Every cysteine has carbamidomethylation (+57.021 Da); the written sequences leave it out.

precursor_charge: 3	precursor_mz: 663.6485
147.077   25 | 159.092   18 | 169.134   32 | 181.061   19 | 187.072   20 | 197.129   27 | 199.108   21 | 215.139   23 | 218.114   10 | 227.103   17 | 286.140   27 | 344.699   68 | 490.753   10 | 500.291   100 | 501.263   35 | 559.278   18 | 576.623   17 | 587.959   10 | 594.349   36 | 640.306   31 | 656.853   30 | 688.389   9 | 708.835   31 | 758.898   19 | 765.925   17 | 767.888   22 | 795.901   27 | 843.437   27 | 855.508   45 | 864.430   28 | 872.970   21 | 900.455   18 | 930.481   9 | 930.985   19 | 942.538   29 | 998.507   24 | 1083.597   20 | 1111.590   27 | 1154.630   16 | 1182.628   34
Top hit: NM(ox)HYDTPDIRRFDPVP [probable, 90%]
PTMs: oxidation on M2
Elemental formula: C87H129N25O27S
Calculated monoisotopic mass: 1987.9210 Da
Share of listed intensity explained: 24%
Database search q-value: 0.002
Protein: Neuropilin-2 (Nrp2, O35375)
Location: 552-567
Measured neutral mass: 1987.924 Da
Order taken from the database: N1-M2, Y4-D5, T6-D8, I9-P14, V15-P16
Marked peaks:
197.129	y2-18
215.139	y2
500.291	y8^2
576.623	y14^3
656.853	y11^2
795.901	y13^2
864.430	y14^2

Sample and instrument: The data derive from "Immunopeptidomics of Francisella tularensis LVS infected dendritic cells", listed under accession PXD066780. Protease digestion: not performed. The mass spectrometer used for acquisition was Q Exactive.